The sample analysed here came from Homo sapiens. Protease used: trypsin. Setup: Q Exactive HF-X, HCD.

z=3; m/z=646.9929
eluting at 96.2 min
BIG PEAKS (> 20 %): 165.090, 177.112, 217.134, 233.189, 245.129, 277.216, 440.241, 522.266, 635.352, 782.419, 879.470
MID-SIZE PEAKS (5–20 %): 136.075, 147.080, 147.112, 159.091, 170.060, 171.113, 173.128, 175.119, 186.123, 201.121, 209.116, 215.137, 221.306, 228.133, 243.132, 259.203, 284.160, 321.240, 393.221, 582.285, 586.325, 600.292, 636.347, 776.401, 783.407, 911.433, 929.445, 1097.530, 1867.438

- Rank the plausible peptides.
  LGGTVGDIESMPFIEAFR [very high, 99%]

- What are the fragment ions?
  [(171.113, "b2"), (173.128, "int(TV-CO)"), (175.119, "y1"), (201.121, "int(TV)"), (215.137, "int(IE-CO)"), (217.134, "int(PF-CO)"), (228.133, "b3"), (243.132, "int(IE)"), (245.129, "int(PF)"), (393.221, "y3"), (440.241, "y7²⁺"), (522.266, "y4"), (582.285, "b7-H2O"), (600.292, "b7"), (635.352, "y5"), (782.419, "y6"), (879.470, "y7"), (911.433, "b10-H2O"), (929.445, "b10"), (1097.530, "y9")]